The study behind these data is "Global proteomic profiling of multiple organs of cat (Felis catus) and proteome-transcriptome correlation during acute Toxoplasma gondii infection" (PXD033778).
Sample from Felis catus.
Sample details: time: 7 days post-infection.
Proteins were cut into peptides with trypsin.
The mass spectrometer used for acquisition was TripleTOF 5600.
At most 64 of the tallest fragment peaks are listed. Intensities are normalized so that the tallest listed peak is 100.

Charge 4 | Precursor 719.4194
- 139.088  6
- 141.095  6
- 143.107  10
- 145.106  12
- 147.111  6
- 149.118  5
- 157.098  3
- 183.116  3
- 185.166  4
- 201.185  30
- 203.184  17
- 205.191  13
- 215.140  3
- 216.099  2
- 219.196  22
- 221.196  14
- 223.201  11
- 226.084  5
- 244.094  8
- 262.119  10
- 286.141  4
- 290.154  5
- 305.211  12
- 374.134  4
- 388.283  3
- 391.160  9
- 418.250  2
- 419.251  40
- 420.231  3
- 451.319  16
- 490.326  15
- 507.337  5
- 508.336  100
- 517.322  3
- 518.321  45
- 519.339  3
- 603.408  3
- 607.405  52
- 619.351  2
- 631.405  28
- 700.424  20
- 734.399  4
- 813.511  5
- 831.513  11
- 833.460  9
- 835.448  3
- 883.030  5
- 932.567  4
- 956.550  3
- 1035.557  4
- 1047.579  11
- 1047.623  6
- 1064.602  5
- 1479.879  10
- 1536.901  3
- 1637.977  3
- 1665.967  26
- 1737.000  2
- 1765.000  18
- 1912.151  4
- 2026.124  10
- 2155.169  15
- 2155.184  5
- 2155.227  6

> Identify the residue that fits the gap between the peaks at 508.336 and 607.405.
The residue matching the gap of 99.069 is valine (V), residue mass 99.068.

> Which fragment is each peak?
| m/z | ion |
|---|---|
| 157.10 | internal-VG |
| 244.09 | internal-NE |
| 262.12 | internal-FN |
| 286.14 | internal-GEV |
| 305.21 | cleaved tag |
| 391.16 | internal-FNE |
| 419.25 | b1 |
| 451.32 | y1 |
| 490.33 | a2 |
| 508.34 | y2 |
| 518.32 | b2 |
| 603.41 | a3 |
| 607.41 | y3 |
| 631.41 | b3 |
| 700.42 | b4-H2O |
| 734.40 | internal-DK(itraq8)GE |
| 813.51 | b5-H2O |
| 831.51 | b5 |
| 883.03 | b11^2+ |
| 932.57 | b6 |
| 956.55 | b12^2+ |
| 1047.58 | b7 |
| 1479.88 | b8 |
| 1536.90 | b9 |
| 1665.97 | b10 |
| 1765.00 | b11 |
| 2026.12 | b13 |
| 2155.18 | b14 |

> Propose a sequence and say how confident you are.
(itraq8)-NVLSLTDK(itraq8)GEVFNELVGK(itraq8)
Estimated confidence: high, 99%
Runners-up: none

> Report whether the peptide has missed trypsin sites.
Number missed: 1, directly after K8.

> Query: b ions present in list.
b1, b2, b3, b5, b6, b7, b8, b9, b10, b11, b12, b13 and b14.